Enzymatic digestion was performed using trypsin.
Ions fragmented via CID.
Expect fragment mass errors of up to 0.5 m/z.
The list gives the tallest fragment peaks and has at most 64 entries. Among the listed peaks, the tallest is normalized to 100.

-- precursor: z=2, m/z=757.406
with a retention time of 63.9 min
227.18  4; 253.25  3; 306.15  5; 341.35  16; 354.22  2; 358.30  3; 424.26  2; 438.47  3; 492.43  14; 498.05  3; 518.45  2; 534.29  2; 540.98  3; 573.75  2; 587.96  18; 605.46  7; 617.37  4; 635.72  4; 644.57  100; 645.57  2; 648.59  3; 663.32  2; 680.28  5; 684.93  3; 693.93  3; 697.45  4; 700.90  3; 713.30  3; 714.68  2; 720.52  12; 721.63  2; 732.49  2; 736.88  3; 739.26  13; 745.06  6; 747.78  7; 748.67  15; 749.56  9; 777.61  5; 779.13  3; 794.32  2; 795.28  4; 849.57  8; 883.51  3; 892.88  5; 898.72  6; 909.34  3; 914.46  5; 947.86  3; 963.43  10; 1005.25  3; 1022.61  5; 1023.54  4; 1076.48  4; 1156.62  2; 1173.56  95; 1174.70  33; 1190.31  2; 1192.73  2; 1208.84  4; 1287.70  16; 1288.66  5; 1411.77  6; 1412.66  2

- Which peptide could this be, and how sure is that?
  ILNPINEDLSVMR 0.99

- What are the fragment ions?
  227.18 = b2, 306.15 = y2, 341.35 = b3, 438.47 = b4, 492.43 = y4, 534.29 = b5-17, 605.46 = y5, 644.57 = y11^2+, 648.59 = b6-17, 700.90 = y12^2+, 720.52 = y6, 721.63 = y6 isotope, 748.67 = p-18^2+, 777.61 = b7-17, 849.57 = y7, 963.43 = y8, 1022.61 = b9, 1076.48 = y9, 1156.62 = y10-17, 1173.56 = y10, 1174.70 = y10 isotope, 1208.84 = b11, 1287.70 = y11, 1288.66 = y11 isotope

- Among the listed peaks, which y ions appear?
  y2, y4, y5, y6, y7, y8, y9, y10, y11 and y12.

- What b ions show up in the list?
  b2, b3, b4, b9 and b11.